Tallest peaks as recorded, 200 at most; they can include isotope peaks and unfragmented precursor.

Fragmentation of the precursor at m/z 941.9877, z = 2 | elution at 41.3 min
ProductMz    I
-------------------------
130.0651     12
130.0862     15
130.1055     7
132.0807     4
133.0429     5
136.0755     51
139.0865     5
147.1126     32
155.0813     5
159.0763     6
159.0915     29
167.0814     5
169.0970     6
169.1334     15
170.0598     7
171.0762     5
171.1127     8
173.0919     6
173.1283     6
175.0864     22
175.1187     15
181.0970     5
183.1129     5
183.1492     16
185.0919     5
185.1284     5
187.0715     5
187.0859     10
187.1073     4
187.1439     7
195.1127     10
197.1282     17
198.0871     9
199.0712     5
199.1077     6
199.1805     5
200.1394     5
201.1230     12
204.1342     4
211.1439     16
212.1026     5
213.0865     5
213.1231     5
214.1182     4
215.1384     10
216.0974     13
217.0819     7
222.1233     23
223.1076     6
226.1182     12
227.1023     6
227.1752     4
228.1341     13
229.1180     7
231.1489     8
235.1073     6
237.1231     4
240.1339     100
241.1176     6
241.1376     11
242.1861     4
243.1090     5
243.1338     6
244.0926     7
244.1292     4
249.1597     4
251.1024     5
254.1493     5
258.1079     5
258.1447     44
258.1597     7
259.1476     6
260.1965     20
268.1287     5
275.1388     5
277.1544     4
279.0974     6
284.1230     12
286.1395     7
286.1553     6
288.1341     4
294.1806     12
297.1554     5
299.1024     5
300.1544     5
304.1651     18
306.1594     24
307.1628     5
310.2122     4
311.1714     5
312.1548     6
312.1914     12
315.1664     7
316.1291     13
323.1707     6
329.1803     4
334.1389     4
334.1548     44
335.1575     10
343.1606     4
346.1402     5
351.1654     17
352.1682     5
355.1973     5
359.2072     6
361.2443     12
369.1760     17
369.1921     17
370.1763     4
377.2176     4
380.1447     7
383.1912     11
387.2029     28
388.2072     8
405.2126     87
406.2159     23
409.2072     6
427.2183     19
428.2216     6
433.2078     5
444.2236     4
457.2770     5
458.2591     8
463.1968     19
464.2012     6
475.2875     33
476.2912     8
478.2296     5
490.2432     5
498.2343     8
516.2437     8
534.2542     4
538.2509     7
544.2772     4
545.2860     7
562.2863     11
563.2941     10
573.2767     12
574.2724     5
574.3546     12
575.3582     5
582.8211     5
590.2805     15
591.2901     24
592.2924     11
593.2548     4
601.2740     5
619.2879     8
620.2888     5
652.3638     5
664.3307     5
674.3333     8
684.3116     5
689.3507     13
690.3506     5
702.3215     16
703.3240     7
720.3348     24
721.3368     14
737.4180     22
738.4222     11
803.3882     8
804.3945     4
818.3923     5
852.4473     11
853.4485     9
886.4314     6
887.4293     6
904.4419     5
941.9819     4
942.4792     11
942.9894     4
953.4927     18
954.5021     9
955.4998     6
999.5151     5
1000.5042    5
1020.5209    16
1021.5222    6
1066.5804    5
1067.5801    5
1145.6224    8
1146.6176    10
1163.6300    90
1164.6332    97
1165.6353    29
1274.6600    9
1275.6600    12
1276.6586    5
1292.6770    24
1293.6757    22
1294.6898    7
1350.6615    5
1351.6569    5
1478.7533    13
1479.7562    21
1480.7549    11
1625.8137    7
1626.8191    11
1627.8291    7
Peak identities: 147.1126: y1 +K | 260.1965: y2 +L | 361.2443: y3 +T | 475.2875: y4 +N | 574.3546: y5 +V | 737.4180: y6 +Y | 852.4473: y7 +D | 953.4927: y8 +T | 1066.5804: y9 +L | 1163.6300: y10 +P | 1292.6770: y11 +E | 1478.7533: y12 +W | 1625.8137: y13 +F | 258.1447: b2 +EK | 405.2126: b3 +F | 591.2901: b4 +W | 720.3348: b5 +E | 130.0862: y1-17 | 242.1861: y2-18 | 457.2770: y4-18 | 458.2591: y4-17 | 1145.6224: y10-18 | 1274.6600: y11-18 | 240.1339: b2-18 | 241.1176: b2-17 | 387.2029: b3-18 | 573.2767: b4-18 | 702.3215: b5-18 | 803.3882: b13-18^2 | 377.2176: a3 | 563.2941: a4 | 941.9819: p^2 | 183.1492: PL-28 internal | 187.1439: LT-28 internal | 197.1282: LT-18 internal | 198.0871: NT-18 internal | 199.0712: TD-18 internal | 199.1077: EP-28 internal | 211.1439: PL internal | 214.1182: VN internal | 215.1384: LT internal | 216.0974: NT internal | 217.0819: TD internal | 227.1023: EP internal | 251.1024: DY-28 internal | 279.0974: DY internal | 288.1341: WE-28 internal | 294.1806: PLT-18 internal | 297.1554: VNT-18 internal | 306.1594: FW-28 internal | 311.1714: NTL-18 internal | 312.1914: PLT internal | 315.1664: VNT internal | 316.1291: WE internal | 329.1803: NTL internal | 334.1548: FW internal | 380.1447: TDY internal | 427.2183: PLTD internal | 463.1968: FWE internal | 478.2296: YVNT internal | 590.2805: PLTDY internal | 689.3507: PLTDYV internal | 136.0755: imm(Y) | 159.0915: imm(W) | 241.1376: b2-18 13C | 259.1476: b2 13C | 307.1628: FW-28 internal 13C | 335.1575: FW internal 13C | 388.2072: b3-18 13C | 406.2159: b3 13C | 428.2216: PLTD internal 13C | 464.2012: FWE internal 13C | 476.2912: y4 13C | 575.3582: y5 13C | 592.2924: b4 13C | 690.3506: PLTDYV internal 13C | 703.3240: b5-18 13C | 721.3368: b5 13C | 738.4222: y6 13C | 853.4485: y7 13C | 954.5021: y8 13C | 955.4998: y8 13C2 | 1067.5801: y9 13C | 1146.6176: y10-18 13C | 1164.6332: y10 13C | 1165.6353: y10 13C2 | 1275.6600: y11-18 13C | 1276.6586: y11-18 13C2 | 1293.6757: y11 13C | 1294.6898: y11 13C2 | 1479.7562: y12 13C | 1480.7549: y12 13C2 | 1626.8191: y13 13C | 1627.8291: y13 13C2
Match: EKFWEPLTDYVNTLK
Probability correct: 99%
Intensity explained: 67%; Neutral mass: 1881.961 Da; Residues whose order the peaks leave open: E1-K2
Likely interfering peptide: ADPVLGVDM(ox)SSTGEVGC(cam)LGDDTSTALLK (3+), giving 187.0715: b2 | 284.1230: b3 | 383.1912: b4 | 652.3638: b7 | 1020.5209: y10 | 1350.6615: y13

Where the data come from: The peptides result from digestion with trypsin. For these measurements the instrument was Q Exactive and fragmentation was done by HCD.